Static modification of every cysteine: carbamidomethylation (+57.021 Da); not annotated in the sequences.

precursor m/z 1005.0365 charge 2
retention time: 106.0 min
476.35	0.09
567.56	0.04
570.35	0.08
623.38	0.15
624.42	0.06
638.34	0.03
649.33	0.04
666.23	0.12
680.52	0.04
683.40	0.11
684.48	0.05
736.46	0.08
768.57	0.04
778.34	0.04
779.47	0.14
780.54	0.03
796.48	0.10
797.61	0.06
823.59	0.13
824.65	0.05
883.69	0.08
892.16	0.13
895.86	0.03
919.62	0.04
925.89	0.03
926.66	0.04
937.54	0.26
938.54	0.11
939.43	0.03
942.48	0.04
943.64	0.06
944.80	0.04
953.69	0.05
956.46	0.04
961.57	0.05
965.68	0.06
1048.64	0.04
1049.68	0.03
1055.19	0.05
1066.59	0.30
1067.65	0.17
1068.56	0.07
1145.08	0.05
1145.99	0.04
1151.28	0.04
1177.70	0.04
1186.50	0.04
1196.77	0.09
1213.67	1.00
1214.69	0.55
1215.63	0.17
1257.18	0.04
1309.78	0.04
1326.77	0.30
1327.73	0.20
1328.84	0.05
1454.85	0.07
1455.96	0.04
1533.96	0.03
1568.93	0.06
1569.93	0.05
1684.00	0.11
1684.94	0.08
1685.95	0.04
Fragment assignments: y4 at 476.35, y5 at 623.38, y6 at 736.46, y7 at 823.59, y8 at 937.54, y9 at 1066.59, y10 at 1213.67, y11 at 1326.77, y12 at 1454.85, y13 at 1568.93, y14 at 1684.00, y15++ at 892.16, b6 at 683.40, b7 at 796.48, b8 at 943.64, b13 at 1533.96, y8-H2O at 919.62, y9-H2O at 1048.64, y11-NH3 at 1309.78, b7-NH3 at 779.47, b8-NH3 at 926.66, a7 at 768.57, y5 isotope at 624.42, b6 isotope at 684.48, b7-NH3 isotope at 780.54, b7 isotope at 797.61, y7 isotope at 824.65, y8 isotope at 938.54, b8 isotope at 944.80, y9-H2O isotope at 1049.68, y9 isotope at 1067.65, y10 isotope at 1214.69, y11 isotope at 1327.73, y12 isotope at 1455.96, y13 isotope at 1569.93, y14 isotope at 1684.94
Assignment: IIVDNQIFENSLFSELK
Confidence in the match: 99%
Modified residues: none
Precursor error: +3.4 ppm
Explained intensity: 76%
Bond coverage: 12 of 16
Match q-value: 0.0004
From protein: ATP synthase subunit delta (atpH, Q601Z8)
Species: Mesomycoplasma hyopneumoniae
Observed mass: 2008.058 Da

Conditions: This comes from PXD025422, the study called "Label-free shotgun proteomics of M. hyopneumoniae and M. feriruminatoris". The study covers Mesomycoplasma hyopneumoniae 232 and Mycoplasma feriruminatoris. Experimental condition: strain: 232; material: cells; medium: Hayflick medium without glucose with 0.5% sodium pyruvate; time: 48 h growth. The proteins were cleaved with trypsin. Precursors were fragmented using CID; instrument: LTQ Orbitrap Velos. Expect fragment mass errors of up to 0.5 m/z.